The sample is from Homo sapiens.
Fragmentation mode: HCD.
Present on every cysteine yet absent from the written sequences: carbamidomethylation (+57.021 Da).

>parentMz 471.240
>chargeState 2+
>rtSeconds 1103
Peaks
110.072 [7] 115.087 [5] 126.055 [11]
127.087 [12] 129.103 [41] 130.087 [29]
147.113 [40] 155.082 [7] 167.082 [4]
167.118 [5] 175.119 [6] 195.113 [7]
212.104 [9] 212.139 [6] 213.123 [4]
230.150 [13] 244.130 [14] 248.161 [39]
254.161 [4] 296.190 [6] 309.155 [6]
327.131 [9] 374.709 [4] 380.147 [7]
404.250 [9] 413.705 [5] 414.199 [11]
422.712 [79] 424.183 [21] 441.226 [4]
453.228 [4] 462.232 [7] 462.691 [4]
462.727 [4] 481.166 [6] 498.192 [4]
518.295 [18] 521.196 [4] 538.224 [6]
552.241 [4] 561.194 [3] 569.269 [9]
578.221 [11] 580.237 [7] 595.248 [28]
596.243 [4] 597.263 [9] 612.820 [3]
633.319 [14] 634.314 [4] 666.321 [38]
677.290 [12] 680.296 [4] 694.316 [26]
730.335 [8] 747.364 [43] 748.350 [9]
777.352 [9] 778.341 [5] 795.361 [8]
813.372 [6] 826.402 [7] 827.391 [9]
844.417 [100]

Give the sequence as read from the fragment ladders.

Neutral precursor mass: 940.465 Da, from m/z 471.240 at charge 2+.

y series | from C-terminus | start H2O + H+ (19.018):
y1 147.113: +128.095 = K
y2 248.161: +101.048 = T
y 404.250: +156.089 = a gap consistent with R, or G + V
y 518.295: +114.045 = N
y 633.319: +115.024 = D
y 747.364: +114.045 = N
y 844.417: +97.053 = P
Intact peptide (MH+) less the final y ion: 97.06 = P

Take a proton (1.007) as the start and read the b series from the N-terminus:
b2 195.113: +194.106 = tentatively P + P
b3 309.155: +114.042 = N
b4 424.183: +115.028 = D
b5 538.224: +114.041 = N
b6 595.248: +57.024 = G
b7 694.316: +99.068 = V
b8 795.361: +101.045 = T
Subtracting water and the last b ion from MH+: 128.10 = K

Calculated mass 940.461 Da; matched peptide PPNDNGVTK.

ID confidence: high
Fragment assignments: 147.113 y1, 248.161 y2, 404.250 y4, 518.295 y5, 633.319 y6, 747.364 y7, 844.417 y8, 422.712 y8++, 195.113 b2, 309.155 b3, 424.183 b4, 538.224 b5, 595.248 b6, 694.316 b7, 795.361 b8, 129.103 y1-H2O, 130.087 y1-NH3, 230.150 y2-H2O, 730.335 y7-NH3, 826.402 y8-H2O, 827.391 y8-NH3, 413.705 y8-H2O++, 414.199 y8-NH3++, 521.196 b5-NH3, 578.221 b6-NH3, 677.290 b7-NH3, 777.352 b8-H2O, 778.341 b8-NH3, 167.118 a2, 666.321 a7, 462.232 parent-H2O++, 462.727 parent-NH3++, 212.104 PN internal, 327.131 PND internal, 498.192 PNDNG internal, 597.263 PNDNGV internal